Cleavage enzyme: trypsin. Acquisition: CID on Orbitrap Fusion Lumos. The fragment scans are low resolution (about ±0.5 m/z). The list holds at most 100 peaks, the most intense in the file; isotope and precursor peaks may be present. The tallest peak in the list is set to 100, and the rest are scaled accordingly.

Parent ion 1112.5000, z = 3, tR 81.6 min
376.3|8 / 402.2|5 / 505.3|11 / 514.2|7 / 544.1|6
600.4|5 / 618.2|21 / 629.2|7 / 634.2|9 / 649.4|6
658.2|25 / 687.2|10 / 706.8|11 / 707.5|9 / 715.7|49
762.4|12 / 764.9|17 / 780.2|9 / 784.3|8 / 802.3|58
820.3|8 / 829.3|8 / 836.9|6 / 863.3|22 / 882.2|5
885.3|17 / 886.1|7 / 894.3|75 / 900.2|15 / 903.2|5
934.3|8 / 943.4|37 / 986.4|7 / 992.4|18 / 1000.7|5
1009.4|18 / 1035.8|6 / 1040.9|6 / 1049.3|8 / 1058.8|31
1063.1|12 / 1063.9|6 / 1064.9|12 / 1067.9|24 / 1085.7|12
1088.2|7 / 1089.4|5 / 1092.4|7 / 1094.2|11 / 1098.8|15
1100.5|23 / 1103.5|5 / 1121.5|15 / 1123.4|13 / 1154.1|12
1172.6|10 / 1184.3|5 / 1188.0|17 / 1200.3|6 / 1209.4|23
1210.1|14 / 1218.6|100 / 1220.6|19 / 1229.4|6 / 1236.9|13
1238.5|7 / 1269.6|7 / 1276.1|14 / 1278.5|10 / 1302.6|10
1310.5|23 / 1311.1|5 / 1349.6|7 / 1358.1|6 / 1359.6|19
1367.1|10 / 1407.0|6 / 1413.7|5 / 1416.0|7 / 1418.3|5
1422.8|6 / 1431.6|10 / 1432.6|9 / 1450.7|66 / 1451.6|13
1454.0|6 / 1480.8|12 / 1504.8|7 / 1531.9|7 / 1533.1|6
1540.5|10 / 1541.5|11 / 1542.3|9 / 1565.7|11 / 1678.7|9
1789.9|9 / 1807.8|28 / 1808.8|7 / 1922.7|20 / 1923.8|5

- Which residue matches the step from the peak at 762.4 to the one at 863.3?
  The step is 100.9; threonine (T) has residue mass 101.0 and matches it.

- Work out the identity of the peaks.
  376.3: y1
505.3: y2
634.2: y3
762.4: y4
863.3: y5
992.4: y6
1121.5: y7
1220.6: y8
1349.6: y9
1450.7: y10
1565.7: y11
1678.7: y12
1807.8: y13
1922.7: y14
1154.1: y17 2+
1218.6: y18 2+
1276.1: y19 2+
1359.6: y20 2+
402.2: b2
618.2: b4
900.2: b6
707.5: b10 2+
764.9: b11 2+
829.3: b12 2+
943.4: b14 2+
1172.6: b18 2+
1236.9: b19 2+
1416.0: b22 2+
1480.8: b23 2+
1103.5: y7-H2O
1310.5: y20-H3PO4 2+
1454.0: y23-H3PO4 2+
802.3: b6-H3PO4
882.2: b6-H2O
544.1: b8-H3PO4 2+
658.2: b10-H3PO4 2+
715.7: b11-H3PO4 2+
780.2: b12-H3PO4 2+
820.3: b12-H2O 2+
836.9: b13-H3PO4 2+
894.3: b14-H3PO4 2+
1009.4: b16-H3PO4 2+
1049.3: b16-H2O 2+
1123.4: b18-H3PO4 2+
1188.0: b19-H3PO4 2+
1238.5: b20-H3PO4 2+
1278.5: b20-H2O 2+
1302.6: b21-H3PO4 2+
1367.1: b22-H3PO4 2+
1407.0: b22-H2O 2+
1431.6: b23-H3PO4 2+
1058.8: b16 2+ or b17-H3PO4 2+
1451.6: y10 13C
1808.8: y13 13C
1923.8: y14 13C

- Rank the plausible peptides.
  - [+229.1629]-TATDS[+79.9663]DERIDDEIDTEVEETQEEK[+229.1629] (85%)
- [+229.1629]-TAT[+79.9663]DSDERIDDEIDTEVEETQEEK[+229.1629] (10%)
- [+229.1629]-T[+79.9663]ATDSDERIDDEIDTEVEETQEEK[+229.1629] (5%)
The doubt is over which residue is modified.

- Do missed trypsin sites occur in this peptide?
  Cleavage was missed after R8, for a total of 1.

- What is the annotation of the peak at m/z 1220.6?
  The peak at m/z 1220.6 belongs to y8, i.e. the last 8 residues (VEETQEEK), charge 1+.

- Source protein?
  Zinc finger CCCH domain-containing protein 8 (ZC3H8, Q8N5P1), residues 18 to 41.

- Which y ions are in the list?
  y1, y2, y3, y4, y5, y6, y7, y8, y9, y10, y11, y12, y13, y14, y17, y18, y19 and y20.